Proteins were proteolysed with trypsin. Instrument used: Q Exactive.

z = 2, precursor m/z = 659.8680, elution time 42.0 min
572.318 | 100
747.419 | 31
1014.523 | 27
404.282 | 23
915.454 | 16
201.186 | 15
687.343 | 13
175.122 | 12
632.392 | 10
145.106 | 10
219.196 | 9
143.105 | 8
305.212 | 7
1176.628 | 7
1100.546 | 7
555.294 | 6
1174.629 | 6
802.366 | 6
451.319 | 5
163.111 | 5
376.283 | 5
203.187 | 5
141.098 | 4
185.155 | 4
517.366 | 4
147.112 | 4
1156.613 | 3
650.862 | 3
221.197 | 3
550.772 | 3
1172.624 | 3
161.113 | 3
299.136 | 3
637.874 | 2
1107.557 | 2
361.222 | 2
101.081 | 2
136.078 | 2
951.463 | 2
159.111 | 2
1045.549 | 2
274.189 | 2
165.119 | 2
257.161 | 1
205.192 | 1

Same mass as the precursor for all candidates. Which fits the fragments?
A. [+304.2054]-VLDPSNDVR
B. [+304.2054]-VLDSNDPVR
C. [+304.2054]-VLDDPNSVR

Chosen: C ([+304.2054]-VLDDPNSVR). Per candidate, the matched b and y ions number 9 for A, 9 for B and 12 for C.

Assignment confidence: 0.99
Peak identities:
- 175.122: y1
- 274.189: y2
- 361.222: y3
- 572.318: y5
- 687.343: y6
- 802.366: y7
- 915.454: y8
- 404.282: b1
- 517.366: b2
- 632.392: b3
- 747.419: b4
- 1045.549: b7
- 257.161: y2-NH3
- 555.294: y5-NH3
- 376.283: a1
- 650.862: prec-H2O^2
- 299.136: int(PNS)
- 305.212: tag ion